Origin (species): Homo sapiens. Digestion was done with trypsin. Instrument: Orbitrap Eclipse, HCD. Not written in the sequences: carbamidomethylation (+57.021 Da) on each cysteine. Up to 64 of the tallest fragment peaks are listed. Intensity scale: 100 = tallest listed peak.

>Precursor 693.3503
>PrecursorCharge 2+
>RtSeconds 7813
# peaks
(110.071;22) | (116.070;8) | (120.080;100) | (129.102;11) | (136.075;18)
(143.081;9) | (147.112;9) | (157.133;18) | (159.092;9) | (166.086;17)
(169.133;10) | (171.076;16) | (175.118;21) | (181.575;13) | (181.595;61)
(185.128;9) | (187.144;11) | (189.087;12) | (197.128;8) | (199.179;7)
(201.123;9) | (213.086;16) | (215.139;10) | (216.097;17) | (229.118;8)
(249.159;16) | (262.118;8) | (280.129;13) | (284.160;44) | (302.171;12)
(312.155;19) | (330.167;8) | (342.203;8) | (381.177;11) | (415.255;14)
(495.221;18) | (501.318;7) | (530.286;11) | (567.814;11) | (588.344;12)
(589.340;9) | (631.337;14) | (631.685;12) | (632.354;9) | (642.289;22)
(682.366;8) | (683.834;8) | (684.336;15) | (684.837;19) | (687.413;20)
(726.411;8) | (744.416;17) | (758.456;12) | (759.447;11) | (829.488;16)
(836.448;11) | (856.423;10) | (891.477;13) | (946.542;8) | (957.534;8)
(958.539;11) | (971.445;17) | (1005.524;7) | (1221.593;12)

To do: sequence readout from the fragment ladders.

The precursor is at m/z 693.3503, its charge is 2+, and its neutral mass is 1384.686 Da.

y ladder, read from the C-terminal end, beginning with water plus a proton (19.018):
y1 166.086: +147.068 = F
y2 280.129: +114.043 = N
y3 381.177: +101.048 = T
y4 495.221: +114.044 = N
y5 642.289: +147.068 = F
y7 856.423: +214.134 = possibly L/I + T (order not shown)
y8 971.445: +115.022 = D
Going from the last y ion to the whole peptide (MH+): 414.25 = an unread stretch

b ions in order from the N-terminus, measured from a proton (1.007):
b2 189.087: +188.080 = possibly G + M, or S + T (order not shown)
b3 302.171: +113.084 = L/I
b4 415.255: +113.084 = L/I
b5 530.286: +115.031 = D
b6 631.337: +101.051 = T
b7 744.416: +113.079 = L/I
b8 891.477: +147.061 = F
b9 1005.524: +114.047 = N
Going from the last b ion to the whole peptide (MH+ minus water): 362.16 = an unread stretch

These singly charged ions give only part of the sequence: <gap 188.080>LLDTLFNTNF. Any L could be I.

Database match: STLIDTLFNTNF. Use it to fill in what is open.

188.080: ST, 188.080 by calculation
Its calculated mass is 1384.687 Da, and the precursor gives 1384.686.

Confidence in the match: confident
Assignments: imm(F) 120.080 | y1 166.086 | b2-H2O 171.076 | TL-CO internal 187.144 | b2 189.087 | TL-H2O internal 197.128 | ID-CO internal 201.123 | TL internal 215.139 | NT internal 216.097 | ID internal 229.118 | y2-H2O 262.118 | y2 280.129 | b3-H2O 284.160 | b3 302.171 | IDT-H2O internal 312.155 | IDT internal 330.167 | LID internal 342.203 | y3 381.177 | b4 415.255 | y4 495.221 | b5 530.286 | b6 631.337 | y5 642.289 | precursor-H2O²⁺ 684.336 | precursor-NH3²⁺ 684.837 | b7-H2O 726.411 | b7 744.416 | y7 856.423 | b8 891.477 | y8 971.445 | b9 1005.524